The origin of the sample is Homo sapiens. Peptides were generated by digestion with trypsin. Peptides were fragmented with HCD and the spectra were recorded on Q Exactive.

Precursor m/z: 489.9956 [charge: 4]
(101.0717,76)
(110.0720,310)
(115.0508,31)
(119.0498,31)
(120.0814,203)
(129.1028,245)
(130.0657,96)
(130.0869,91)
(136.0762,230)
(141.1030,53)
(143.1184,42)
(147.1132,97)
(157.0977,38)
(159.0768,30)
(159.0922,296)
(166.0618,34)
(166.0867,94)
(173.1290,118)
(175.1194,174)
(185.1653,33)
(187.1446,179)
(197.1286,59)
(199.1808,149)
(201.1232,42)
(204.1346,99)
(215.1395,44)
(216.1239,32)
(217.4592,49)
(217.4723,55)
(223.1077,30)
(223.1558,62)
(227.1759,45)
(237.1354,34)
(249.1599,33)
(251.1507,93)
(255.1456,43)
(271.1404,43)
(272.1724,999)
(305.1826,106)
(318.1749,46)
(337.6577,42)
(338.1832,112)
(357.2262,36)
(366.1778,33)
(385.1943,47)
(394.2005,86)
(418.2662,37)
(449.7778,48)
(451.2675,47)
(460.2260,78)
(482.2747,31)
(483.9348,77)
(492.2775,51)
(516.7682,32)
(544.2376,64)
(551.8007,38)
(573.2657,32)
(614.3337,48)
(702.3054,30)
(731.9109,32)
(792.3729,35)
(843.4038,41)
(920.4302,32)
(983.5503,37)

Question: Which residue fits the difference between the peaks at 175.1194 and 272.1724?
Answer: Observed 97.0530, residue mass 97.0528, matched to proline (P).

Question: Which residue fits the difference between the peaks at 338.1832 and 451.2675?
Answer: The interval measures 113.0843 and matches leucine or isoleucine (L/I), residue mass 113.0841.

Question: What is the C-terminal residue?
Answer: Arginine, R.

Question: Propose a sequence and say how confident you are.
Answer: TVHLYDNWIK[GG]DADPR
How sure: 99%
Lower-ranked matches: none in contention

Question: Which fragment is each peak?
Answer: {"272.1724": "y2", "110.0720": "immonium H", "159.0922": "immonium W", "136.0762": "immonium Y", "175.1194": "y1", "173.1290": "a2", "338.1832": "b3", "251.1507": "int. HL", "544.2376": "int. K[GG]DAD", "223.1558": "int. HL-CO", "614.3337": "b5", "451.2675": "b4", "255.1456": "y2-NH3", "201.1232": "b2", "843.4038": "b7", "237.1354": "int. VH", "573.2657": "y5"}

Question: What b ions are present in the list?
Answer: b2, b3, b4, b5 and b7.